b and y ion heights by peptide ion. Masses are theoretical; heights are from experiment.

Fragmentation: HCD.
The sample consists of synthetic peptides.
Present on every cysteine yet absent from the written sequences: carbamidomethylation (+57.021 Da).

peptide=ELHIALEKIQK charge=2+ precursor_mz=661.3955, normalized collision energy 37
147.113;27.5 y1
243.134;2.3 b2
275.171;11.9 y2
380.193;100.0 b3
388.255;9.4 y3
493.277;12.3 b4
516.350;10.3 y4
540.332;19.2 y9²⁺
564.314;22.8 b5
645.393;6.8 y5
677.398;9.1 b6
758.477;9.2 y6
806.441;10.2 b7
829.514;45.0 y7
942.598;19.5 y8

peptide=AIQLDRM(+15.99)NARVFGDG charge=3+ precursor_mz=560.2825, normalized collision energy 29
185.128;14.2 b2
191.066;4.4 y2
248.088;0.8 y3
313.187;5.8 b3
395.156;1.0 y4
569.775;5.7 y10²⁺
593.311;1.9 b10²⁺
627.288;11.4 y11²⁺
642.846;1.0 b11²⁺
650.326;1.4 y6
683.830;37.3 y12²⁺
744.891;3.9 b13²⁺
747.860;100.0 y13²⁺
802.404;6.2 b14²⁺
804.402;2.4 y14²⁺
835.406;1.1 y8

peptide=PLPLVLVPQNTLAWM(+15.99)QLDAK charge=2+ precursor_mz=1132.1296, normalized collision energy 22
211.144;2.1 b2
218.150;2.3 y2
308.197;1.2 b3
333.177;2.1 y3
421.281;5.2 b4
446.261;1.0 y4
520.349;13.5 b5
574.320;1.2 y5
633.433;28.5 b6
721.355;2.3 y6
732.502;79.6 b7
766.382;1.7 y13²⁺
815.917;0.4 y14²⁺
829.555;0.6 b8
907.434;2.9 y7
957.613;0.6 b9
978.471;3.8 y8
1027.061;30.6 y18²⁺
1071.656;0.4 b10
1083.603;0.5 y19²⁺
1091.555;1.3 y9
1172.704;1.2 b11
1192.603;1.5 y10
1285.788;1.9 b12
1306.646;1.1 y11
1356.825;2.0 b13
1434.705;1.4 y12
1531.757;100.0 y13
1542.904;1.8 b14
1630.826;11.9 y14
1689.940;0.6 b15
1743.910;9.8 y15
1817.998;0.4 b16
1842.978;1.8 y16

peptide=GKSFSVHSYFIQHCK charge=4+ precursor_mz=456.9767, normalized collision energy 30
147.113;56.2 y1
186.124;54.9 b2
222.605;16.4 y3²⁺
307.143;71.6 y2
372.195;13.8 b7²⁺
407.194;18.8 y9³⁺
415.711;8.7 b8²⁺
416.710;21.9 y6²⁺
420.224;8.9 b4
444.202;95.4 y3
469.228;14.8 y11³⁺
497.243;34.5 b9²⁺
498.242;11.4 y7²⁺
507.256;11.1 b5
518.250;20.8 y12³⁺
541.758;28.6 y8²⁺
547.261;32.3 y13³⁺
570.777;45.3 b10²⁺
572.261;44.5 y4
589.959;8.5 y14³⁺
606.325;15.1 b6
610.287;73.9 y9²⁺
659.822;16.5 y10²⁺
685.345;29.2 y5
703.338;100.0 y11²⁺
776.872;9.3 y12²⁺
832.413;22.2 y6
993.479;8.4 b9
995.477;8.5 y7
1082.509;15.6 y8

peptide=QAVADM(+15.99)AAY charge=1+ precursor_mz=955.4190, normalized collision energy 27
200.103;38.6 b2
253.118;3.6 y2
299.171;75.6 b3
324.155;6.9 y3
370.208;40.7 b4
471.191;27.2 y4
485.235;42.6 b5
586.218;19.3 y5
632.271;55.2 b6
657.255;28.5 y6
703.308;100.0 b7
756.323;68.2 y7
774.345;75.3 b8

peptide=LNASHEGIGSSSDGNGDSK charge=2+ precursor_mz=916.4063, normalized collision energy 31
147.113;10.4 y1
228.134;10.9 b2
234.145;100.0 y2
299.171;8.6 b3
349.172;20.3 y3
406.193;24.0 y4
520.236;8.7 y5
523.262;29.2 b5
577.258;76.4 y6
652.305;70.6 b6
692.285;12.1 y7
709.326;42.5 b7
723.808;37.2 y15²⁺
767.324;26.0 y16²⁺
779.317;11.1 y8
802.843;26.2 y17²⁺
822.410;60.2 b8
859.864;10.3 y18²⁺
866.349;26.9 y9
953.381;22.0 y10
1010.402;93.4 y11
1123.486;8.3 y12
1180.508;61.3 y13
1255.555;24.6 b13
1309.550;21.0 y14

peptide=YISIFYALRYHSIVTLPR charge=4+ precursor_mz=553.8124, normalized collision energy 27
277.155;11.4 b2
486.303;8.2 y4
576.315;4.7 b14³⁺
579.326;22.4 y14³⁺
585.372;13.1 y5
617.021;6.3 y15³⁺
621.359;1.8 y10²⁺
646.032;100.0 y16³⁺
677.901;6.4 y11²⁺
683.726;14.6 y17³⁺
698.456;2.4 y6
713.420;12.4 y12²⁺
785.488;5.3 y7
794.952;20.7 y13²⁺
868.486;45.4 y14²⁺

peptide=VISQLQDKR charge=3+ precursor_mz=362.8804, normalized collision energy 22
175.119;2.9 y1
213.160;7.2 b2
303.214;10.4 y2
330.195;3.5 y5²⁺
394.225;3.2 y6²⁺
418.241;1.9 y3
437.741;100.0 y7²⁺
494.283;35.6 y8²⁺
546.299;4.6 y4
659.383;8.5 y5
787.442;0.7 y6
874.474;0.7 y7

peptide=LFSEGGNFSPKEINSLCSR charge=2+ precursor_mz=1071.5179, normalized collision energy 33
175.119;9.6 y1
261.160;9.0 b2
262.151;6.4 y2
422.182;20.4 y3
535.266;7.9 y4
622.298;10.8 y5
736.341;44.5 y6
833.404;25.6 y15²⁺
849.425;45.7 y7
897.926;8.7 y16²⁺
941.442;34.8 y17²⁺
978.467;30.9 y8
1203.615;100.0 y10
1290.647;57.6 y11
1437.715;20.4 y12